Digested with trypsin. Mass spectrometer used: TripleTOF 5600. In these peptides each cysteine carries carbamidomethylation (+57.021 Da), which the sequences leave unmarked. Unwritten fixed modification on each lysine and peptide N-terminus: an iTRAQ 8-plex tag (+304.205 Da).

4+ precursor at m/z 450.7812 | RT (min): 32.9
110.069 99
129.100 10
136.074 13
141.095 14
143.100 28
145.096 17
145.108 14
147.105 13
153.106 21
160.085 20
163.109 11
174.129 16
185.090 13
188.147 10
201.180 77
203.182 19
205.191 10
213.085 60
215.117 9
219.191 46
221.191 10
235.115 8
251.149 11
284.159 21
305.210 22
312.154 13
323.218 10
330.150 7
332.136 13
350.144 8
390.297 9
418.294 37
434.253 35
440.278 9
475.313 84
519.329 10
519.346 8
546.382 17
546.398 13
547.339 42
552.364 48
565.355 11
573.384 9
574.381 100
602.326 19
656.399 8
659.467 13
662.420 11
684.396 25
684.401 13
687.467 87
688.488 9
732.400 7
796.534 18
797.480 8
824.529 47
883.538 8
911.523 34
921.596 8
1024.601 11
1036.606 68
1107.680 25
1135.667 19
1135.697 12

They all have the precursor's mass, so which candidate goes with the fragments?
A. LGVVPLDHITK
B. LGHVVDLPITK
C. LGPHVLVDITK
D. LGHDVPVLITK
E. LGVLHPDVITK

Answer: E

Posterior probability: 99%
Matched peaks: y2 at 552.36 | y5^2 at 440.28 | b1 at 418.29 | b2 at 475.31 | b3 at 574.38 | b4 at 687.47 | b5 at 824.53 | b6 at 921.60 | b7 at 1036.61 | b8 at 1135.67 | a1 at 390.30 | a3 at 546.40 | a5 at 796.53 | a8 at 1107.68 | int(PD-28) at 185.09 | int(PD) at 213.09 | int(LH) at 251.15 | int(PDV) at 312.15 | int(HPD) at 350.14 | immonium H at 110.07 | tag ion at 305.21